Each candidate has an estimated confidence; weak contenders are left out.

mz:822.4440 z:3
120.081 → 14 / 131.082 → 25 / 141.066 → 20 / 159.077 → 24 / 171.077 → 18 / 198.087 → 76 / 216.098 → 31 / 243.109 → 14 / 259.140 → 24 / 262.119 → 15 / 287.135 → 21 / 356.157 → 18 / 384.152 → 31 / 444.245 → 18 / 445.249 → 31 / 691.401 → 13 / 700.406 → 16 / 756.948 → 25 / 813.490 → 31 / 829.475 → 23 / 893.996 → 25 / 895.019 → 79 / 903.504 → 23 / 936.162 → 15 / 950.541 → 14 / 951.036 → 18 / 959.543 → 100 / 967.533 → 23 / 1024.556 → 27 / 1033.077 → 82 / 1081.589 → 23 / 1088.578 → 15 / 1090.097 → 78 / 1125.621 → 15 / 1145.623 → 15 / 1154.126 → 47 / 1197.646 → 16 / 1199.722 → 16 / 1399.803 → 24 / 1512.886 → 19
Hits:
* ASGANFEYIIAEKRGKNNTVGLI, probability 0.99
Modified residues: none; Elemental formula: C109H177N31O34; Calculated monoisotopic mass: 2464.3074 Da; Mass error: +1.1 ppm; Backbone bonds with an ion: 11 of 22; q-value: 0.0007; Precursor neutral mass: 2464.310 Da; Order not shown by the fragments: A11-E12, K13-I23
Interpreted peaks:
120.081 immonium F
131.082 a2
141.066 b2-H2O
159.077 b2
198.087 b3-H2O
216.098 b3
243.109 internal-GAN
259.140 a4
262.119 internal-NF
287.135 b4
384.152 b5-NH3
691.401 y13-H2O²⁺
700.406 y13²⁺
756.948 y14²⁺
813.490 y15²⁺
895.019 y16²⁺
950.541 y17-H2O²⁺
951.036 y17-NH3²⁺
959.543 y17²⁺
1024.556 y18-NH3²⁺
1033.077 y18²⁺
1081.589 y19-NH3²⁺
1090.097 y19²⁺
1125.621 y20²⁺
1145.623 y21-NH3²⁺
1154.126 y21²⁺
1197.646 y22²⁺
1199.722 y11
1399.803 y13
1512.886 y14

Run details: Source species: Homo sapiens. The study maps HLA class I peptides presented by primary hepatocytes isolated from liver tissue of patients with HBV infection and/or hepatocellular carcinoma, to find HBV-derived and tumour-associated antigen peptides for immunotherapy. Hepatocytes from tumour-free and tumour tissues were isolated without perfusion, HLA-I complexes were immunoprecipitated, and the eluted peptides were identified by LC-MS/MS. Recorded for this sample: extract: HLA-I bound peptides (immunoprecipitation). Protease digestion: not performed. Mass spectrometer Orbitrap Fusion Lumos, fragmentation HCD.